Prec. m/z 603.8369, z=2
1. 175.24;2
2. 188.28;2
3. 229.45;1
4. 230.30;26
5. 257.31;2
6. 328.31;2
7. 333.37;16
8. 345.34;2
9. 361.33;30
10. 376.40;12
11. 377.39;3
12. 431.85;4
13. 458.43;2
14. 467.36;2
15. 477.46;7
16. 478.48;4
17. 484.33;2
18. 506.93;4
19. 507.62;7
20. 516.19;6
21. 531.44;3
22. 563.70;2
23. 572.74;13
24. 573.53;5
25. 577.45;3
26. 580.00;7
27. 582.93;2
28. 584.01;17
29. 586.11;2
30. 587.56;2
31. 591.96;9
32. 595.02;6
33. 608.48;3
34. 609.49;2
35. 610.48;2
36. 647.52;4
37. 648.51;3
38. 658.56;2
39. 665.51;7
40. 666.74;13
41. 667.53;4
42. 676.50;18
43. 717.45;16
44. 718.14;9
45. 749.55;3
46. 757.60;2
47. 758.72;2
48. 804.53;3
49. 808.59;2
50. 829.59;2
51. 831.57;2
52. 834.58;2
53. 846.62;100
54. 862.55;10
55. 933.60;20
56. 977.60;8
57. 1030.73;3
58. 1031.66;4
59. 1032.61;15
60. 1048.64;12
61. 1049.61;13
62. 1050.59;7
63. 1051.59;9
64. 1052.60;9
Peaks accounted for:
175.24 y1 +R
345.34 y3 +AV
531.44 y4 +W
749.55 y6 +FA
846.62 y7 +P
361.33 b1 +[TMT6plex]-M
676.50 b4 +PFA
862.55 b5 +W
933.60 b6 +A
1032.61 b7 +V
587.56 b3-H2O
333.37 a1
577.45 a3
595.02 precursor-H2O²⁺
ID: [TMT6plex]-MPFAWAVR (98%)
Molecular formula: C55[13C]4H88N13[15N]O11S; Calculated monoisotopic mass: 1205.6582 Da; Precursor mass error: +0.8 ppm; Matched intensity: 44%; Cleavages seen: 6 of 7; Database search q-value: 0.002; From protein: Dedicator of cytokinesis protein 10 (DOCK10, Q96BY6); Protein positions: 555-562; Protein's organism: Homo sapiens

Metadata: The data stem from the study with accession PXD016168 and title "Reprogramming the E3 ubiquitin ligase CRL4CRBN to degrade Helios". Origin (species): Homo sapiens. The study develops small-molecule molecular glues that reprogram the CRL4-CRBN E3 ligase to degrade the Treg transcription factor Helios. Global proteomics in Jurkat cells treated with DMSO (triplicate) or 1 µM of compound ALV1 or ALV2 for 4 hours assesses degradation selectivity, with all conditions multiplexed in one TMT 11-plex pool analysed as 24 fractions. Proteins were digested with trypsin. MS2 spectra: CID, acquired on Orbitrap Fusion Lumos. Expect fragment mass errors of up to 0.5 m/z.